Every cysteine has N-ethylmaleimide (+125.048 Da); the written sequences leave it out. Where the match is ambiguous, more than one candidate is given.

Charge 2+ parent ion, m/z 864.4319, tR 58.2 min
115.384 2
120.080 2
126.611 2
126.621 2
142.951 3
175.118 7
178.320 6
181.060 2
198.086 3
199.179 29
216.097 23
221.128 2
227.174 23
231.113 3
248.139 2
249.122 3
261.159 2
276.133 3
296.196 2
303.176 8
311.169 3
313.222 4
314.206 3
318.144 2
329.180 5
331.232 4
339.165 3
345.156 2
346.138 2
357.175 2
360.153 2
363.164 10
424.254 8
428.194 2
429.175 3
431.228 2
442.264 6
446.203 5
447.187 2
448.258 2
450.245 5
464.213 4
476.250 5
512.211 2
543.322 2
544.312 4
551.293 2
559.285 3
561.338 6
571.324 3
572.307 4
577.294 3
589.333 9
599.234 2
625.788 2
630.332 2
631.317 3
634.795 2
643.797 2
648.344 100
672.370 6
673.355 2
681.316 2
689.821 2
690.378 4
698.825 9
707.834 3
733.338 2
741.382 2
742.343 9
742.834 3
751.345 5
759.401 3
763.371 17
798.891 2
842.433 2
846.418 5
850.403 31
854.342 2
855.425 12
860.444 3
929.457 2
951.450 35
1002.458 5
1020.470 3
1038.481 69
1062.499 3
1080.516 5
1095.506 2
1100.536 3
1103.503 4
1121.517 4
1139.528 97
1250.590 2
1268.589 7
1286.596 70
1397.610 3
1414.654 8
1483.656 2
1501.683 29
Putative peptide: LLSQFTSTSDPTFQR, very high, 99%
PTMs: none | Molecular formula: C76H118N20O26 | Precursor error: -1.9 ppm | Explained intensity: 87% | Backbone bonds with an ion: 13 of 14 | Measured neutral mass: 1726.849 Da
Interpreted peaks: y1 = 175.118, y2 = 303.176, y3 = 450.245, y4 = 551.293, y5 = 648.344, y6 = 763.371, y7 = 850.403, y8 = 951.450, y9 = 1038.481, y10 = 1139.528, y11 = 1286.596, y11²⁺ = 643.797, y12 = 1414.654, y12²⁺ = 707.834, y13 = 1501.683, y13²⁺ = 751.345, b2 = 227.174, b3 = 314.206, b4 = 442.264, b5 = 589.333, b6 = 690.378, b10 = 1080.516, y5-H2O = 630.332, y5-NH3 = 631.317, y9-H2O = 1020.470, y10-H2O = 1121.517, y11-H2O = 1268.589, y11-H2O²⁺ = 634.795, y12-H2O²⁺ = 698.825, y13-H2O²⁺ = 742.343, y13-NH3²⁺ = 742.834, b3-H2O = 296.196, b4-H2O = 424.254, b5-H2O = 571.324, b5-NH3 = 572.307, b6-H2O = 672.370, b6-NH3 = 673.355, b7-H2O = 759.401, b8-H2O = 860.444, b10-H2O = 1062.499, a2 = 199.179, a5 = 561.338, precursor-H2O²⁺ = 855.425, int SQ-H2O = 198.086, int SQ = 216.097, int FT-CO = 221.128, int FT-H2O = 231.113, int QF-CO = 248.139, int FT = 249.122, int QF = 276.133, int LSQ-H2O = 311.169, int LSQ = 329.180, int SQF-H2O = 345.156, int SQF = 363.164, int SQFT = 464.213, int LSQF = 476.250, Imm-F = 120.080

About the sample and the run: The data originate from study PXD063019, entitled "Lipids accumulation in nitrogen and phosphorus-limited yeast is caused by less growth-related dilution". The study's record names Yarrowia lipolytica and Rhodotorula toruloides. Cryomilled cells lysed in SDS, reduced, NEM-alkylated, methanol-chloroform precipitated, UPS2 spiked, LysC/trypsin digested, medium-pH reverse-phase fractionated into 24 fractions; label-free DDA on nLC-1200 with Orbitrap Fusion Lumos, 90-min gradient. The protease used was trypsin. Fragmented using HCD.